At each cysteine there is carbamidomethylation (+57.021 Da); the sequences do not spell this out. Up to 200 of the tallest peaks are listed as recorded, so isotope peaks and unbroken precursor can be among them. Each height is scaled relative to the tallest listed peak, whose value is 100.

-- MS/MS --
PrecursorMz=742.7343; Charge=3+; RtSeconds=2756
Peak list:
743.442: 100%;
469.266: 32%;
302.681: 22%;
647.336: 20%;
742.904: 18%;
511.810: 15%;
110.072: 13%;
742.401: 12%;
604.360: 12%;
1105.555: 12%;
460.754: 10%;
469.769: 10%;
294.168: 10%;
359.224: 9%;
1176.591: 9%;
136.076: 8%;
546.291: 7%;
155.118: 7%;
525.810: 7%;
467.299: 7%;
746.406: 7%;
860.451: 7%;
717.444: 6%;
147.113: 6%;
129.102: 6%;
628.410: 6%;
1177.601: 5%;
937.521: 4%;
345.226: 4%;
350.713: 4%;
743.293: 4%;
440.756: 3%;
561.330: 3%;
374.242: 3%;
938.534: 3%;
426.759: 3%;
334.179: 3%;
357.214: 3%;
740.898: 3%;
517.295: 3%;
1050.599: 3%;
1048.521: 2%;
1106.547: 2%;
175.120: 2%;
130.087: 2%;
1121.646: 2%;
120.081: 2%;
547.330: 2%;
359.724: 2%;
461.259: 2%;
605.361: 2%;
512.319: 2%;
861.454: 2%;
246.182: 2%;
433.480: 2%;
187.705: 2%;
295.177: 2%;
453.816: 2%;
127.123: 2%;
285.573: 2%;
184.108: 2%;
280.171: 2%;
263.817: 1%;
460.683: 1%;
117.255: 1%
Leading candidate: (+26)-KAGIAHLYGIAGSTNVTGDQVK [good]
PTMs: an acetaldehyde adduct on the N-terminus
Theoretical neutral mass: 2225.1804 Da
Error: +0.3 ppm
Intensity explained: 59%
Backbone bonds with an ion: 16 of 21
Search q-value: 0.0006
Source protein: Fructose-1,6-bisphosphatase 1 (FBP1, P09467)
Residues the ladder does not order: A2-A5, S13-T14, G18-D19
Peak assignments: 110.07 [imm H] | 127.12 [a1] | 129.10 [y1-H2O] | 130.09 [y1-NH3] | 136.08 [imm Y] | 147.11 [y1] | 155.12 [b1] | 246.18 [y2] | 294.17 [b6-NH3^2] | 302.68 [b6^2] | 334.18 [int LYG] | 350.71 [b7-NH3^2] | 357.21 [y3-NH3] | 359.22 [b7^2] | 359.72 [b7^2 iso1] | 374.24 [y3] | 440.76 [b8^2] | 460.75 [b9-NH3^2] | 461.26 [b9-NH3^2 iso1] | 467.30 [b5] | 469.27 [b9^2] | 469.77 [b9^2 iso1] | 517.30 [b10-NH3^2] | 525.81 [b10^2] | 546.29 [y5] | 561.33 [b11^2] | 604.36 [b6] | 605.36 [b6 iso1] | 647.34 [y6] | 717.44 [b7] | 740.90 [b15^2] | 746.41 [y7] | 860.45 [y8] | 861.45 [y8 iso1] | 937.52 [b9] | 1048.52 [y10] | 1050.60 [b10] | 1105.56 [y11] | 1121.65 [b11] | 1176.59 [y12] | 1177.60 [y12 iso1]

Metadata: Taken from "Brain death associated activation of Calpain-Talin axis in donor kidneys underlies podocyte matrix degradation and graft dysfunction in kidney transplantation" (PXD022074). The biological material was derived from Homo sapiens. Proteolysis: trypsin. For these measurements the instrument was Q Exactive HF.